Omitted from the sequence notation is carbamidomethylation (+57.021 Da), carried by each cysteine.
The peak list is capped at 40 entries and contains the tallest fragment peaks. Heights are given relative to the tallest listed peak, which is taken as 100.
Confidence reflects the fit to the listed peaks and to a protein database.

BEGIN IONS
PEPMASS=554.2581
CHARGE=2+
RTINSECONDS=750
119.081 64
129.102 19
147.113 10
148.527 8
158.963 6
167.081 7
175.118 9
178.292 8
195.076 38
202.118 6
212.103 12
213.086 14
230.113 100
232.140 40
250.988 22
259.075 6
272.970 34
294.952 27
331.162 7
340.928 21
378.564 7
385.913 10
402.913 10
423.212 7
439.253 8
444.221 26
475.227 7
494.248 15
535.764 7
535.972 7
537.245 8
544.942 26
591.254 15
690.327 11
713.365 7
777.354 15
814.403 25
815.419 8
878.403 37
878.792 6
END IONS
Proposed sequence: TQTSVM[Oxidation]PN[Deamidated]GR (confidence 99%)
Chemical formula: C43H74N14O18S | Precursor mass error: -0.9 ppm | Explained intensity: 44% | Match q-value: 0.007 | Neutral mass: 1106.502 Da | Order not fixed by the main ion series: T1-Q2, P7-N8
Marked peaks:
y1: 175.118
y2: 232.140
y4: 444.221
y5: 591.254
y6: 690.327
y7: 777.354
y8: 878.403
b2: 230.113
b3: 331.162
y8-CH4SO: 814.403
b2-H2O: 212.103
b2-NH3: 213.086
a2: 202.118

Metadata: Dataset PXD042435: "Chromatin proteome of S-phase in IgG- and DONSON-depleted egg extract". Sample from Xenopus laevis. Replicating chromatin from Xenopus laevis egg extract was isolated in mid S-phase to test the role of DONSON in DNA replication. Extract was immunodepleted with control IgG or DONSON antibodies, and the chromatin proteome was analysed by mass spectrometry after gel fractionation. Experimental condition: material: egg extract replicating chromatin; fraction: band 02. Proteolysis was carried out with trypsin. MS instrument: Orbitrap Fusion Lumos.